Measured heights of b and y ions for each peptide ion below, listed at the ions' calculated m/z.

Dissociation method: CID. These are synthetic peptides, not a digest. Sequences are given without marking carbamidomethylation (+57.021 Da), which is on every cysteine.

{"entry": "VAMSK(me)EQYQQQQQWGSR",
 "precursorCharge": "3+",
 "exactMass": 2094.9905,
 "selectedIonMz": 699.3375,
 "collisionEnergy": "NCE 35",
 "mz": [262.151, 317.159, 319.172, 381.188, 445.217, 476.234, 505.252, 509.247, 531.296, 540.263, 573.276, 604.292, 633.310, 654.808, 660.339, 668.322, 718.837, 732.351, 761.369, 783.358, 788.397, 796.380, 854.414, 889.427, 897.930, 917.931, 951.460, 961.447, 963.450, 998.968, 1017.486, 1079.519, 1145.545, 1207.578, 1335.636],
 "height": [5.0, 1.0, 28.0, 3.0, 3.0, 4.0, 47.0, 10.0, 12.0, 20.0, 17.0, 33.0, 29.0, 14.0, 6.0, 44.0, 2.0, 39.0, 36.0, 2.0, 19.0, 67.0, 2.0, 100.0, 8.0, 18.0, 22.0, 14.0, 49.0, 7.0, 16.0, 17.0, 2.0, 9.0, 2.0],
 "assignment": ["y2+", "y5++", "y3+", "y6++", "y7++", "b8++", "y4+", "y8++", "b5+", "b9++", "y9++", "b10++", "y5+", "y10++", "b6+", "b11++", "y11++", "b12++", "y6+", "y12++", "b7+", "b13++", "y13++", "y7+", "y14++", "b15++", "b8+", "b16++", "y15++", "y16++", "y8+", "b9+", "y9+", "b10+", "b11+"]}

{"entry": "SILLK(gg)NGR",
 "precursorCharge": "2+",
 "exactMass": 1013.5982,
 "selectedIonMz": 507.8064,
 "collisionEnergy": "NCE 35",
 "mz": [175.119, 201.123, 232.140, 294.664, 314.207, 335.218, 346.183, 351.206, 392.240, 407.748, 420.751, 427.292, 464.290, 588.321, 669.429, 701.405, 783.472, 814.489, 840.494],
 "height": [8.0, 19.0, 3.0, 3.0, 26.0, 4.0, 24.0, 12.0, 2.0, 100.0, 4.0, 15.0, 7.0, 36.0, 12.0, 27.0, 3.0, 29.0, 4.0],
 "assignment": ["y1+", "b2+", "y2+", "y4++", "b3+", "b5++", "y3+", "y5++", "b6++", "y6++", "b7++", "b4+", "y7++", "y4+", "b5+", "y5+", "b6+", "y6+", "b7+"]}

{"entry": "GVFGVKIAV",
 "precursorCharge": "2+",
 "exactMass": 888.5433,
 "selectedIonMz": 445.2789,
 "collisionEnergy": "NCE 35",
 "mz": [157.097, 189.123, 302.207, 304.166, 361.187, 367.234, 386.739, 416.768, 430.302, 460.255, 529.371, 586.392, 588.350, 701.434, 733.461, 772.472],
 "height": [9.0, 6.0, 2.0, 13.0, 7.0, 100.0, 11.0, 4.0, 20.0, 13.0, 10.0, 31.0, 2.0, 11.0, 41.0, 32.0],
 "assignment": ["b2+", "y2+", "y3+", "b3+", "b4+", "y7++", "b8++", "y8++", "y4+", "b5+", "y5+", "y6+", "b6+", "b7+", "y7+", "b8+"]}

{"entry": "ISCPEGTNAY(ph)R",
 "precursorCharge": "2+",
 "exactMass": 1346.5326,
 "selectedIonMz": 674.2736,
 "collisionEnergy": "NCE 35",
 "mz": [361.154, 418.149, 445.674, 458.207, 489.186, 494.200, 574.216, 587.249, 603.229, 617.732, 644.271, 704.276, 745.319, 761.298, 859.361, 890.340, 930.399, 987.393, 1147.424, 1173.428, 1234.456],
 "height": [7.0, 4.0, 2.0, 1.0, 4.0, 18.0, 100.0, 7.0, 6.0, 13.0, 3.0, 5.0, 2.0, 15.0, 1.0, 3.0, 2.0, 99.0, 3.0, 3.0, 1.0],
 "assignment": ["b3+", "y2+", "y7++", "b4+", "y3+", "y8++", "y9++", "b5+", "y4+", "y10++", "b6+", "y5+", "b7+", "y6+", "b8+", "y7+", "b9+", "y8+", "y9+", "b10+", "y10+"]}

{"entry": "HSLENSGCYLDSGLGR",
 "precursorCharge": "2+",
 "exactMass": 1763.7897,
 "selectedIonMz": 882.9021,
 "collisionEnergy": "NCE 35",
 "mz": [402.246, 467.225, 489.278, 581.268, 604.305, 668.300, 717.389, 1040.483, 1048.415, 1097.504, 1161.499, 1184.536, 1276.526, 1298.579, 1427.622, 1540.706, 1627.738],
 "height": [6.7, 13.3, 100.0, 13.3, 26.7, 13.3, 20.0, 13.3, 13.3, 40.0, 20.0, 33.3, 86.7, 40.0, 33.3, 53.3, 20.0],
 "assignment": ["y4+", "b4+", "y5+", "b5+", "y6+", "b6+", "y7+", "y9+", "b9+", "y10+", "b10+", "y11+", "b11+", "y12+", "y13+", "y14+", "y15+"]}

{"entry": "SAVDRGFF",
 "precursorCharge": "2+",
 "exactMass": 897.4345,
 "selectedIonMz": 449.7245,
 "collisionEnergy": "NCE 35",
 "mz": [159.076, 166.086, 258.145, 313.155, 367.185, 370.690, 373.172, 406.208, 526.277, 529.273, 586.294, 641.304, 733.363, 740.373, 811.410],
 "height": [25.0, 36.0, 11.0, 6.0, 7.0, 52.0, 3.0, 5.0, 4.0, 8.0, 5.0, 55.0, 85.0, 100.0, 1.0],
 "assignment": ["b2+", "y1+", "b3+", "y2+", "b7++", "y6++", "b4+", "y7++", "y4+", "b5+", "b6+", "y5+", "b7+", "y6+", "y7+"]}

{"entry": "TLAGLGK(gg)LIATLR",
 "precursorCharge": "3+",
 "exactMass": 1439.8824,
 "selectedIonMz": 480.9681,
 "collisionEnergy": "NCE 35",
 "mz": [215.139, 286.176, 287.190, 288.203, 343.732, 389.251, 434.766, 456.282, 460.288, 464.801, 491.308, 493.311, 526.827, 573.372, 578.364, 613.883, 670.425, 686.456, 755.441, 868.525],
 "height": [11.0, 3.0, 3.0, 2.0, 1.0, 8.0, 5.0, 4.0, 24.0, 1.0, 2.0, 4.0, 6.0, 9.0, 11.0, 100.0, 1.0, 3.0, 2.0, 3.0],
 "assignment": ["b2+", "b3+", "y5++", "y2+", "y6++", "y3+", "b8++", "b5+", "y4+", "y7++", "b9++", "y8++", "b10++", "y5+", "y10++", "y11++", "y12++", "y6+", "b7+", "b8+"]}

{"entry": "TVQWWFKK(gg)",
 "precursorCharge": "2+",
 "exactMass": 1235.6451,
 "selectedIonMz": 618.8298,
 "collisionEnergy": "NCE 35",
 "mz": [201.123, 261.156, 329.182, 361.703, 389.251, 488.756, 515.261, 518.772, 536.319, 568.306, 701.341, 722.398, 848.409, 908.478, 976.504, 1036.536],
 "height": [6.0, 13.0, 14.0, 3.0, 22.0, 10.0, 100.0, 42.0, 33.0, 6.0, 12.0, 40.0, 10.0, 39.0, 5.0, 14.0],
 "assignment": ["b2+", "y1+", "b3+", "y4++", "y2+", "b7++", "b4+", "y6++", "y3+", "y7++", "b5+", "y4+", "b6+", "y5+", "b7+", "y6+"]}

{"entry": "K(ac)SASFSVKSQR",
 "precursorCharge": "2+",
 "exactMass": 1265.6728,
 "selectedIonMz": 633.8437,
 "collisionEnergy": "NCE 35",
 "mz": [258.145, 282.145, 303.178, 309.190, 329.182, 352.706, 375.195, 390.210, 416.214, 426.240, 439.243, 469.756, 505.275, 518.305, 546.788, 548.791, 563.282, 617.373, 650.314, 704.405, 749.383, 851.473, 877.478, 938.505, 964.510, 1009.543, 1092.568, 1096.575],
 "height": [26.0, 4.0, 17.0, 3.0, 28.0, 3.0, 7.0, 82.0, 15.0, 8.0, 5.0, 7.0, 50.0, 92.0, 10.0, 34.0, 11.0, 39.0, 5.0, 100.0, 15.0, 67.0, 8.0, 70.0, 13.0, 66.0, 27.0, 21.0],
 "assignment": ["b2+", "b5++", "y2+", "y5++", "b3+", "y6++", "b7++", "y3+", "b4+", "y7++", "b8++", "y8++", "y9++", "y4+", "b10++", "y10++", "b5+", "y5+", "b6+", "y6+", "b7+", "y7+", "b8+", "y8+", "b9+", "y9+", "b10+", "y10+"]}

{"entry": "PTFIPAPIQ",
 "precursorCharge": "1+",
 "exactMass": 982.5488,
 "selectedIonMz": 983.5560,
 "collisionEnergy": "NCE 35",
 "mz": [346.176, 357.213, 428.250, 459.260, 525.303, 556.313, 627.350, 638.387, 724.403, 785.456, 837.487],
 "height": [3.0, 25.0, 3.0, 8.0, 100.0, 3.0, 34.0, 8.0, 8.0, 4.0, 45.0],
 "assignment": ["b3+", "y3+", "y4+", "b4+", "y5+", "b5+", "b6+", "y6+", "b7+", "y7+", "b8+"]}

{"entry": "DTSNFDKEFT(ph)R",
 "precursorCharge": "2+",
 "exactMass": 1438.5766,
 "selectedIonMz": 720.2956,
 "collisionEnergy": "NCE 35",
 "mz": [356.133, 438.187, 503.201, 511.721, 542.733, 565.225, 568.742, 612.258, 632.244, 633.240, 662.782, 680.252, 760.339, 875.366, 937.390, 1022.434, 1084.458],
 "height": [1.0, 1.0, 4.0, 2.0, 2.0, 7.0, 3.0, 3.0, 4.0, 2.0, 100.0, 13.0, 9.0, 3.0, 8.0, 2.0, 4.0],
 "assignment": ["y2+", "y6++", "y3+", "y7++", "b9++", "b5+", "y8++", "y9++", "y4+", "b10++", "y10++", "b6+", "y5+", "y6+", "b8+", "y7+", "b9+"]}

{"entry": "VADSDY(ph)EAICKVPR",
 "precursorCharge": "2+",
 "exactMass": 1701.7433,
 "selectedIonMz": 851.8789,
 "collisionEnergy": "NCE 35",
 "mz": [272.172, 286.140, 371.240, 373.172, 422.247, 486.768, 488.199, 499.335, 608.283, 659.366, 665.797, 666.763, 709.313, 731.228, 764.823, 766.826, 772.450, 802.345, 843.487, 860.271, 931.308, 972.530, 1044.392, 1204.423, 1215.559, 1330.586, 1332.518, 1417.618, 1431.586, 1528.639, 1532.645],
 "height": [41.0, 2.0, 22.0, 5.0, 2.0, 1.0, 8.0, 22.0, 19.0, 94.0, 9.0, 2.0, 100.0, 7.0, 3.0, 59.0, 38.0, 84.0, 44.0, 4.0, 17.0, 23.0, 18.0, 8.0, 25.0, 7.0, 10.0, 4.0, 45.0, 3.0, 2.0],
 "assignment": ["y2+", "b3+", "y3+", "b4+", "y7++", "y8++", "b5+", "y4+", "y9++", "y5+", "y10++", "b11++", "y11++", "b6+", "b13++", "y12++", "y6+", "y13++", "y7+", "b7+", "b8+", "y8+", "b9+", "b10+", "y9+", "y10+", "b11+", "y11+", "b12+", "b13+", "y12+"]}